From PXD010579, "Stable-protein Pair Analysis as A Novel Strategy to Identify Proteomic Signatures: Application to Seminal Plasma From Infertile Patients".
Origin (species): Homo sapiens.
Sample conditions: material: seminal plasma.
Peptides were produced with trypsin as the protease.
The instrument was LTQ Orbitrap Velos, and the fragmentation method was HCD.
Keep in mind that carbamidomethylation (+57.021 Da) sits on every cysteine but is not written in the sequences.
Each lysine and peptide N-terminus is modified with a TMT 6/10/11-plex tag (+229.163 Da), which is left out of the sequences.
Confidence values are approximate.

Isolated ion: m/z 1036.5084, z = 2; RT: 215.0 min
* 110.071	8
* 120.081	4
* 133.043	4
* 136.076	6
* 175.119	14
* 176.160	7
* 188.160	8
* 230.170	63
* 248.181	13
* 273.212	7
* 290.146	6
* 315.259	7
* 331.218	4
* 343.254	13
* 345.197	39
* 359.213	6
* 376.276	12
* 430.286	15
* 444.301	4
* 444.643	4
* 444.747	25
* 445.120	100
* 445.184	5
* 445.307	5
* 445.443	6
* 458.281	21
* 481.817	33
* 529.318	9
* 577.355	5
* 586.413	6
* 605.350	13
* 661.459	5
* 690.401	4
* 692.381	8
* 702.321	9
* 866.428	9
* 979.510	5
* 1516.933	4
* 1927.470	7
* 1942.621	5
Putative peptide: LCSFEIYEVPWEDR
How sure: leaning, 80%
Could also be: none in contention
Identified fragments: y(1) = 175.119, y(2) = 290.146, y(5) = 702.321, b(1) = 343.254, b(5) = 866.428, b(6) = 979.510, a(1) = 315.259, imm F = 120.081, imm C(cam) = 133.043, imm Y = 136.076, cleaved tag = 230.170